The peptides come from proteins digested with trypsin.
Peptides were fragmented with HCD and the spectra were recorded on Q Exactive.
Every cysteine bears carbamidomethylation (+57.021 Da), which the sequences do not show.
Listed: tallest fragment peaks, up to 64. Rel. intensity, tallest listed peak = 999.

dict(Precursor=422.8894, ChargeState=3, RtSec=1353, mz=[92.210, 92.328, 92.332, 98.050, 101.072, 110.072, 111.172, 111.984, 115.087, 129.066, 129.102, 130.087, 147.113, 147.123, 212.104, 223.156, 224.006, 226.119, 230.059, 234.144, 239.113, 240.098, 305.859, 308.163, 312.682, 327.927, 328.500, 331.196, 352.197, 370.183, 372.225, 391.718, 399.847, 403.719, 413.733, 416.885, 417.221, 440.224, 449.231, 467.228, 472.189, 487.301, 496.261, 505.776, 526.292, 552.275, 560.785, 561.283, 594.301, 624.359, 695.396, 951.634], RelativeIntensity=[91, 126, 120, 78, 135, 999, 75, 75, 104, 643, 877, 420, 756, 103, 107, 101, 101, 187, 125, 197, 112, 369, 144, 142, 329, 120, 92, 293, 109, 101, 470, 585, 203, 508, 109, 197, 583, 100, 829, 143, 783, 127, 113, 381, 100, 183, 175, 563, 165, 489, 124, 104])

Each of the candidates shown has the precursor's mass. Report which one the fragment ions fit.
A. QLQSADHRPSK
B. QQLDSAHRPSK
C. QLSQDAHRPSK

The answer is B. Ion matches (b and y): 8 for A, 11 for B and 8 for C.

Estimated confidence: fairly confident, 90%
Ions assigned: {"a1": 101.072, "imm(H)": 110.072, "y1-H2O": 129.102, "y1-NH3": 130.087, "y1": 147.113, "y2": 234.144, "b2-H2O": 239.113, "b2-NH3": 240.098, "y5++": 312.682, "y3": 331.196, "b3-H2O": 352.197, "y7++": 391.718, "p-H2O+++": 416.885, "p-NH3+++": 417.221, "y8-H2O++": 440.224, "y8++": 449.231, "b4-H2O": 467.228, "y4": 487.301, "y9++": 505.776, "b10-NH3++": 552.275, "b10++": 560.785, "y10-NH3++": 561.283, "y5": 624.359, "y6": 695.396}